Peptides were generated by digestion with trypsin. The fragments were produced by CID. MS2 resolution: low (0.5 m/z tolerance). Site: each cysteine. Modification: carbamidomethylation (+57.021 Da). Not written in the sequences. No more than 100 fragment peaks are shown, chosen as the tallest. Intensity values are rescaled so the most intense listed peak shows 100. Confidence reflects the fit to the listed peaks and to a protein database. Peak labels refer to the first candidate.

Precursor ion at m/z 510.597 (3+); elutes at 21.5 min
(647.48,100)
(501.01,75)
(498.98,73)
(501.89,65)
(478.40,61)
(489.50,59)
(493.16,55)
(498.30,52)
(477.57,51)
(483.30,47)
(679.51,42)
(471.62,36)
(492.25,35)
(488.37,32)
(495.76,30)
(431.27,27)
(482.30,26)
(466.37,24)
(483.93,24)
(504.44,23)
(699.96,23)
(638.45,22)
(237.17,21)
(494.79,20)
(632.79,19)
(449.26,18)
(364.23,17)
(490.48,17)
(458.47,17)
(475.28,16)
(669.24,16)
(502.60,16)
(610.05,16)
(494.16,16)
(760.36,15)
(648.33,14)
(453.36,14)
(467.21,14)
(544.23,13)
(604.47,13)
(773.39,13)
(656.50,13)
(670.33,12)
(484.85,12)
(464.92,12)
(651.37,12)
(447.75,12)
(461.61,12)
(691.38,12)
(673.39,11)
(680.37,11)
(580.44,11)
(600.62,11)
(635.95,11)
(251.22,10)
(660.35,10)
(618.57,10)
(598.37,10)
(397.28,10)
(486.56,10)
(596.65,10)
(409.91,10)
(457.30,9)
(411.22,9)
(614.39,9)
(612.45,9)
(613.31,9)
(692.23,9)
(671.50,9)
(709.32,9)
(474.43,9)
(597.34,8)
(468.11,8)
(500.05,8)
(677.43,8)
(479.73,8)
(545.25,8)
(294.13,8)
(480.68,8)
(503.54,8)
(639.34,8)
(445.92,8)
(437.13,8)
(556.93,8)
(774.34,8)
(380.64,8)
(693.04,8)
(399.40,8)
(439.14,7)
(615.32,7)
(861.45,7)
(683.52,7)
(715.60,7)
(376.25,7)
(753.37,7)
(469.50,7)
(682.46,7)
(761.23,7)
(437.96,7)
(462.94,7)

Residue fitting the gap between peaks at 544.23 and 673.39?
The match is glutamate (E): gap 129.16, residue mass 129.04.

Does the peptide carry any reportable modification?
Yes, the peptide carries oxidation on M12.

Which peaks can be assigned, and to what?
y2 +M[+15.9949]K 294.13
y4 +IH 544.23
y5 +E 673.39
y6 +S 760.36
y6++ 380.64
y7 +T 861.45
y11++ 647.48
b2 +VH 237.17
b5 +TFI 598.37
b6 +A 669.24
b12-H2O++ 683.52
y3 or y7++ 431.27
y6 isotope 761.23

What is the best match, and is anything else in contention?
1) VHTFIATSEIHM[+15.9949]K (prob. 99%)

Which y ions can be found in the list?
y2, y4, y5, y6, y7 and y11.